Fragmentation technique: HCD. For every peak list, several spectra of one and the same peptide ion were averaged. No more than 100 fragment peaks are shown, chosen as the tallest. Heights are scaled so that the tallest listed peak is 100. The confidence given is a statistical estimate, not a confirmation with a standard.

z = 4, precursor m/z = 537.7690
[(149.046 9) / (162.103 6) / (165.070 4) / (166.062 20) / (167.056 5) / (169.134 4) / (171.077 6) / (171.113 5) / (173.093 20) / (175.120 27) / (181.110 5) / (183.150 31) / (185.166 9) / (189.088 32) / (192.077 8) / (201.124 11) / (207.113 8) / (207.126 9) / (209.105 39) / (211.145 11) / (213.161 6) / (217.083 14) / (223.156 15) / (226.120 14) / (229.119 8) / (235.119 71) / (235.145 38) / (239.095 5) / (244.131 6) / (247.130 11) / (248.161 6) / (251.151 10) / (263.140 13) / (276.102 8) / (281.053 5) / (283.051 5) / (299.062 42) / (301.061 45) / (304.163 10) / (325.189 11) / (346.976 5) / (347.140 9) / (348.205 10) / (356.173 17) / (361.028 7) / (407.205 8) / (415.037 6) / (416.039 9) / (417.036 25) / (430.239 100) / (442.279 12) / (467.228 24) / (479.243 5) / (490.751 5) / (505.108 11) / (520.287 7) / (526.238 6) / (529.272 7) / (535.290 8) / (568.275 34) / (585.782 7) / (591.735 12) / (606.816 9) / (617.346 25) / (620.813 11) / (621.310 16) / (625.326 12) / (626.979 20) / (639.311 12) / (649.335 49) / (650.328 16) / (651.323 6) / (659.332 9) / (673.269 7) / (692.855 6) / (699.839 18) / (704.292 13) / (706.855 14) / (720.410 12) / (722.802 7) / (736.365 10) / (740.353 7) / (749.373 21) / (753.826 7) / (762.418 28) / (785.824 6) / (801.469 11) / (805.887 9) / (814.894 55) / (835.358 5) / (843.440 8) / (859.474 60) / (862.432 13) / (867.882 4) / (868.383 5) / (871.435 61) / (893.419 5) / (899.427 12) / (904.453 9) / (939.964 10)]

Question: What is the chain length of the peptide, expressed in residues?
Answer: Number of residues: 18.

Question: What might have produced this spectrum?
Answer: TAPHIMVVERDYPATYER (99%)

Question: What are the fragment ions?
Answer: b_2 = 173.093; y_1 = 175.120; y_2 = 304.163; int. PHI = 348.205; b_4 = 407.205; y_3 = 467.228; int. PHIM = 479.243; b_5 = 520.287; y_4 = 568.275; y_9(2+) = 585.782; b_11(2+) = 625.326; y_15(3+) = 626.979; y_5 = 639.311; y_16(3+) = 659.332; y_11(2+) = 699.839; b_12(2+) = 706.855; y_6 = 736.365; y_12(2+) = 749.373; y_13-H2O(2+) = 805.887; y_13(2+) = 814.894; y_14-H2O(2+) = 862.432; y_14(2+) = 871.435; y_7 = 899.427; y_15(2+) = 939.964

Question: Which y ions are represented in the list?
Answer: y1, y2, y3, y4, y5, y6, y7, y9, y11, y12, y13, y14, y15 and y16.